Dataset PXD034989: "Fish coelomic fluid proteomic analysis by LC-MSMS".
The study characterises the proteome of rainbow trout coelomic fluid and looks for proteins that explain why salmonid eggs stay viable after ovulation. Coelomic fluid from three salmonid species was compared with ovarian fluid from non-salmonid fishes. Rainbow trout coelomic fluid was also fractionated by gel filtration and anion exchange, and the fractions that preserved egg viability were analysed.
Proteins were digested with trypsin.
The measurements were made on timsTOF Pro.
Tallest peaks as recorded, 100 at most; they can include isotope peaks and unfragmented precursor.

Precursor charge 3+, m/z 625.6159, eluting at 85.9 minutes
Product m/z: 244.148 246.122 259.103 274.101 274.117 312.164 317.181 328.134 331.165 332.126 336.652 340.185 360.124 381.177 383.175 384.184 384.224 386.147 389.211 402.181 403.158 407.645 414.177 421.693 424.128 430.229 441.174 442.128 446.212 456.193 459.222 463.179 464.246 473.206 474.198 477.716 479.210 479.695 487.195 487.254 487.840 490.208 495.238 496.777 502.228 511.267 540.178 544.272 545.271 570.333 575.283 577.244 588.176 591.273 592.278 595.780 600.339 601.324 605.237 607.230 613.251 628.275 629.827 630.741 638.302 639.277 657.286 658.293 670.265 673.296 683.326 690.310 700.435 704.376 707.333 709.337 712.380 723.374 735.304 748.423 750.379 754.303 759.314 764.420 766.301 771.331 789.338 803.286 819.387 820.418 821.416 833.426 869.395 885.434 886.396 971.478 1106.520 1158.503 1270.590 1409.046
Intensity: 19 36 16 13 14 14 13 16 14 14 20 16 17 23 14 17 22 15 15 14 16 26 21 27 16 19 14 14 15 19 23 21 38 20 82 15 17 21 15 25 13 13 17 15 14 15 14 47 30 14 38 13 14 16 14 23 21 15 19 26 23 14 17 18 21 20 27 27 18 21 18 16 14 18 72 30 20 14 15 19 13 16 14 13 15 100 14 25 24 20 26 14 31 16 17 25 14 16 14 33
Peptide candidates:
* SWEAMLGESLNEFSM(+15.99)K | 0.90
Formula: C81H123N19O28S2 | Precursor error: +1.7 ppm | Matched intensity: 26% | Bond coverage: 7 of 15 | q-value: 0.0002 | Residues the ladder does not order: S1-W2, L6-L10, E12-F13, S14-K16
Fragment matches: 246.122 is a2, 274.117 is b2, 317.181 is y3-64, 381.177 is y3, 403.158 is b3, 464.246 is y4-64, 474.198 is b4, 477.716 is y8-17^2+, 577.244 is a5, 605.237 is b5, 639.277 is y5-18, 657.286 is y5, 707.333 is y6-64, 754.303 is y6-17, 771.331 is y6, 820.418 is y7-64, 1270.590 is y11